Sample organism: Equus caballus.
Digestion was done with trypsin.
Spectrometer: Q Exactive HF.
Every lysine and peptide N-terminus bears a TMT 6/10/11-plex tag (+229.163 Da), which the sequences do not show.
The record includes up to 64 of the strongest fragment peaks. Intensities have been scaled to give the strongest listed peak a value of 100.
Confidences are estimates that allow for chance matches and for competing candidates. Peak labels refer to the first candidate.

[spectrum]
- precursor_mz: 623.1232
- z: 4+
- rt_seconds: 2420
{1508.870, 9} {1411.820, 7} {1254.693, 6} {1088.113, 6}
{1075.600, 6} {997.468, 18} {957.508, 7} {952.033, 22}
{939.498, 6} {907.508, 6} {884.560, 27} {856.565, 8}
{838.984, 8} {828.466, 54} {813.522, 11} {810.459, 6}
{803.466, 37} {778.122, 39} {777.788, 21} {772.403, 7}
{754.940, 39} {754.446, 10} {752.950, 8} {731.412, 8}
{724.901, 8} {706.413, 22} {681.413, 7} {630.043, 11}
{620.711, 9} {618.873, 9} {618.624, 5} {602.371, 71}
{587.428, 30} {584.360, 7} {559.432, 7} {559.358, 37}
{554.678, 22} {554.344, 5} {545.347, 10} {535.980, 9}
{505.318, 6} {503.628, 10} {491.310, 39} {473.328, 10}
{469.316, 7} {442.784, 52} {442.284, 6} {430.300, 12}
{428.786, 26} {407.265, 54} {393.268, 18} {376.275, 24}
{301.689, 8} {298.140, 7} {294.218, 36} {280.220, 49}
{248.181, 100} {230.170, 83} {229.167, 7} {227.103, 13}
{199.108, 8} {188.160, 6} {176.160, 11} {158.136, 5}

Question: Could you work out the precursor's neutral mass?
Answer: That works out to 2488.464 Da: (m/z − 1.00728) × 4.

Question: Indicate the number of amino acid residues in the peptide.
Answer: Residue count: 14.

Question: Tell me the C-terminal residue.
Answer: Lysine, i.e. K.

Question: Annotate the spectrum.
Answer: 376.28 (y1) | 505.32 (y2) | 602.37 (y3) | 301.69 (y3^2) | 731.41 (y4) | 828.47 (y5) | 957.51 (y6) | 1411.82 (y8) | 706.41 (y8^2) | 1508.87 (y9) | 754.94 (y9^2) | 503.63 (y9^3) | 803.47 (y10^2) | 535.98 (y10^3) | 838.98 (y11^2) | 952.03 (y13^2) | 587.43 (b1) | 294.22 (b1^2) | 813.52 (b3) | 407.27 (b3^2) | 884.56 (b4) | 442.78 (b4^2) | 491.31 (b5^2) | 554.68 (b9^3) | 630.04 (b11^3) | 584.36 (y3-18) | 810.46 (y5-18) | 939.50 (y6-18) | 559.43 (a1) | 856.57 (a4) | 618.62 (precursor-18^4) | 618.87 (precursor-17^4) | 199.11 (internal PE-28) | 227.10 (internal PE) | 298.14 (internal PEA) | 681.41 (internal PPKE) | 907.51 (internal PPKEPE) | 230.17 (tag ion)

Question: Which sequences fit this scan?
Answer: KPEAPPPKEPEPEK, probability 99%

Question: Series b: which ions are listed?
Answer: b1, b3, b4, b5, b9 and b11.

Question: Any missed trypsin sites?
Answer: Missed sites: 1, after K8.

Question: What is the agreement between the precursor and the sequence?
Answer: The error is -3.0 ppm, given a calculated m/z of 623.1251.

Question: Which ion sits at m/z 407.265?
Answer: The m/z 407.265 peak is b3^2, meaning the first 3 residues (KPE), charge 2+.